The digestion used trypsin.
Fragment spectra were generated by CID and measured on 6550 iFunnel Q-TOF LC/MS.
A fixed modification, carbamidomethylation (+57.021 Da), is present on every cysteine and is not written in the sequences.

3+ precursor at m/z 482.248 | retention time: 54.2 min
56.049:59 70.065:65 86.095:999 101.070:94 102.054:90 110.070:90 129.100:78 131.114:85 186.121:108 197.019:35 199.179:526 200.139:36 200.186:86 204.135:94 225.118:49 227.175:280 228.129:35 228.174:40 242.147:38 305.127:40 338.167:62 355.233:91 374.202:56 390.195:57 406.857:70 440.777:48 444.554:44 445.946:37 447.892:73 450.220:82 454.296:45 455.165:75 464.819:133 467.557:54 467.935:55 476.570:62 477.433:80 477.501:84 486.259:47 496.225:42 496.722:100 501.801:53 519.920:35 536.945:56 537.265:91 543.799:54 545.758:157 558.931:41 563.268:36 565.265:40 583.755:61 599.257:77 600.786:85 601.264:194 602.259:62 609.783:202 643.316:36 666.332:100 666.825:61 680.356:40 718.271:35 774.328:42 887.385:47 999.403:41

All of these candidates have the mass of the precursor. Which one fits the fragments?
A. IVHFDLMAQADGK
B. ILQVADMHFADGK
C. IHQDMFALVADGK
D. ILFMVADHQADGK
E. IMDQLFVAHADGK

Option B, ILQVADMHFADGK. Counting the matched b and y ions gives 3 for A, 10 for B, 3 for C, 5 for D and 3 for E.

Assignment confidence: almost certain, 99%
What each peak is:
mz,ion
86.095,imm L/I
101.070,imm Q
110.070,imm H
199.179,a2
204.135,y2
227.175,b2
242.147,internal-LQ
355.233,b3
390.195,y4
406.857,y11³⁺
444.554,y12³⁺
454.296,b4
476.570,p-NH3³⁺
496.225,y9²⁺
537.265,y5
545.758,y10²⁺
600.786,y11-H2O²⁺
601.264,y11-NH3²⁺
609.783,y11²⁺
666.332,y12²⁺